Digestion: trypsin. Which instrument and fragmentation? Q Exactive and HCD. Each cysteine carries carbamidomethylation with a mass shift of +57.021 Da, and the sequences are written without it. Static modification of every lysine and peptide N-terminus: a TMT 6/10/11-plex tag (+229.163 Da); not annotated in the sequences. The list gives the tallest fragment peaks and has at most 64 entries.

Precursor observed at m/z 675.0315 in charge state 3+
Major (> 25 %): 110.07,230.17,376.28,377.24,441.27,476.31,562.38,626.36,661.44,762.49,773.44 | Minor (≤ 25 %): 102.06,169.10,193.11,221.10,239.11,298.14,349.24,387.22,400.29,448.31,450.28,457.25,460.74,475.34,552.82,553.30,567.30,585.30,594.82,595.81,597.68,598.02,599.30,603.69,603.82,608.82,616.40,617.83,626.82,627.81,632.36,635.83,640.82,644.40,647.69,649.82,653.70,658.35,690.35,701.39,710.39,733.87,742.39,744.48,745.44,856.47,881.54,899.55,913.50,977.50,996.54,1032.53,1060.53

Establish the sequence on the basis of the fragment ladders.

Charge 3+ and m/z 675.0315 put the neutral mass of the precursor at 2022.073 Da.

y series read C-terminus first; origin at water plus a proton (19.018):
y1 376.28: +357.26 = K(+229.16)
y2 475.34: +99.06 = V
y3 562.38: +87.04 = S
y4 661.44: +99.06 = V
y5 762.49: +101.05 = T
y6 899.55: +137.06 = H
From the final y ion to the whole peptide (MH+): 1123.53 = a gap, not read here

With a proton (1.007) as the starting point, the b ladder from the N-terminus reads:
b1 377.24: +376.23 = F with the terminal +229.16
b2 476.31: +99.07 = V
b4 644.40: +168.09 = a gap that fits A + P (order open)
b5 773.44: +129.04 = E
b7 977.50: +204.06 = a gap that fits G + M(+15.99) (order open)

Across the two ladders, b 977.50 to the complement of y 899.55: 147.04 = M(+15.99)

These steps get as far as FV[168.09 Da]E[204.06 Da]M(+15.99)HTVSVK, leaving the gaps open.

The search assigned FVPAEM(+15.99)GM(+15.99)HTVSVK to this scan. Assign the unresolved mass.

- PA: calculated 168.090, observed 168.09
- M(+15.99)G: calculated 204.057, observed 204.06
Calculated mass 2022.068 Da; observed 2022.073 Da.

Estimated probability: 99%
Ion assignments:
E immonium: 102.06
H immonium: 110.07
int PA: 169.10
int HT-H2O: 221.10
cleaved tag: 230.17
int HT: 239.11
int PAE: 298.14
a1+: 349.24
y1+: 376.28
b1+: 377.24
int TVSV: 387.22
y6-H2O++: 441.27
a2+: 448.31
y6++: 450.28
y2+: 475.34
b2+: 476.31
y3+: 562.38
a4+: 616.40
b4+: 644.40
precursor-CH4SO+++: 653.70
y4+: 661.44
y10++: 690.35
y5-H2O+: 744.48
a5+: 745.44
y5+: 762.49
b5+: 773.44
b6-CH4SO+: 856.47
y6-H2O+: 881.54
y6+: 899.55
b7-CH4SO+: 913.50
b7+: 977.50
b8-CH4SO+: 1060.53